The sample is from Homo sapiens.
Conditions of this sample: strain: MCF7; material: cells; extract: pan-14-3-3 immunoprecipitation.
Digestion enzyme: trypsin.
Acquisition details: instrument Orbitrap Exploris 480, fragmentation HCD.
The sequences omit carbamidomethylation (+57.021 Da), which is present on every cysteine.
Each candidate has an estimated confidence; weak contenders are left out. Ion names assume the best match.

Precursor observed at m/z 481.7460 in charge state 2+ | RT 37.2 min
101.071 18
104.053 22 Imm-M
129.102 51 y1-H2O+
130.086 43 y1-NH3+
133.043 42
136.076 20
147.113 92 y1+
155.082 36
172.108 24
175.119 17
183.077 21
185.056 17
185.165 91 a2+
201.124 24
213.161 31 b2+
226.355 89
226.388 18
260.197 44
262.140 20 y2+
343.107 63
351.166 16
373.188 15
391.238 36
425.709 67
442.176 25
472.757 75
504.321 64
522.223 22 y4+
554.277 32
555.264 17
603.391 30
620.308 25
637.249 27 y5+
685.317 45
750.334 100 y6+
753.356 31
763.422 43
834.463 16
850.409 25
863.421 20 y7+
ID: VILDMEDK, secure, 99%
PTMs: none
Formula: C41H71N9O15S
Intensity explained: 34%
From protein: F-box/SPRY domain-containing protein 1 (FBXO45, P0C2W1)
Position in protein: 232-239
Residues whose order the peaks leave open: M5-E6
Probably mixed in: QACVLMIK (2+, m/z 481.76): 260.20 (y2+), 391.24 (y3+), 504.32 (y4+), 603.39 (y5+), 763.42 (y6+), 834.46 (y7+)